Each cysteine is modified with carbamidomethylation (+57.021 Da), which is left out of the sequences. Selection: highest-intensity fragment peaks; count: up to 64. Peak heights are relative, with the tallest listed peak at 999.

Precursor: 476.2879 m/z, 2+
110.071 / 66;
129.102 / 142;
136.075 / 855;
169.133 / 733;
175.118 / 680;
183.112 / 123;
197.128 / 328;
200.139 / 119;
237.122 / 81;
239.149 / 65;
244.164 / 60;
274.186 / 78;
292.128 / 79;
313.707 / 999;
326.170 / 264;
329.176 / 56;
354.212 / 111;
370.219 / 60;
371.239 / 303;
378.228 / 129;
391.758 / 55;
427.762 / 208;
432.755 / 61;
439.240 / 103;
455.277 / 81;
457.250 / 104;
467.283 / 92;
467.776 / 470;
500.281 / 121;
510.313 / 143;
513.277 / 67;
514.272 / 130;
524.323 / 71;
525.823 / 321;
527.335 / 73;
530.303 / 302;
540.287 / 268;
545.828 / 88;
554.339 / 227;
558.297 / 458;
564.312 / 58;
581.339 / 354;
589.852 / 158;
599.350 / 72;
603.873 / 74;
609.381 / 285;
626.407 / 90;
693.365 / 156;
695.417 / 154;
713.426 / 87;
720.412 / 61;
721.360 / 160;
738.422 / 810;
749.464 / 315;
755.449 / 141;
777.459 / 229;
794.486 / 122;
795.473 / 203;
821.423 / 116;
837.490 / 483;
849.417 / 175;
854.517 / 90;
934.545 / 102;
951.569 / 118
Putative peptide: PVEVRPVR
Confidence: 99%
Also possible: none
Mods: none | Elemental formula: C42H74N14O11 | Neutral mass: 950.561 Da | Residues the ladder does not order: none
Peak assignments:
m/z 175.12: y(1)
m/z 274.19: y(2)
m/z 371.24: y(3)
m/z 527.34: y(4)
m/z 626.41: y(5)
m/z 313.71: y(5)++
m/z 755.45: y(6)
m/z 378.23: y(6)++
m/z 854.52: y(7)
m/z 427.76: y(7)++
m/z 197.13: b(2)
m/z 326.17: b(3)
m/z 581.34: b(5)
m/z 777.46: b(7)
m/z 354.21: y(3)-NH3
m/z 510.31: y(4)-NH3
m/z 609.38: y(5)-NH3
m/z 738.42: y(6)-NH3
m/z 837.49: y(7)-NH3
m/z 564.31: b(5)-NH3
m/z 169.13: a(2)
m/z 749.46: a(7)
m/z 467.28: p-H2O++
m/z 467.78: p-NH3++
m/z 951.57: p

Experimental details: Protein cleavage by trypsin. Fragmentation: HCD; instrument: Orbitrap Fusion Lumos.